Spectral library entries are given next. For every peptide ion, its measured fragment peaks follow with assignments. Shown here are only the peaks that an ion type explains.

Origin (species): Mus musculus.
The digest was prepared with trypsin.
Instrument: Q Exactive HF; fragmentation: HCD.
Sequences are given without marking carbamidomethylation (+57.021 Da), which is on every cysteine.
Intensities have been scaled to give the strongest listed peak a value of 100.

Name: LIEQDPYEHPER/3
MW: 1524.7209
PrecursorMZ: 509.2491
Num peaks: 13
110.072 59 imm H
136.076 37 imm Y
158.093 10 y1-NH3
175.119 75 y1
199.181 100 a2
227.176 20 b2
390.166 12 int PYE
401.215 72 y3
464.220 14 y7(2+)
538.274 62 y4
667.317 29 y5
830.380 25 y6
927.434 60 y7
Match confidence: 0.99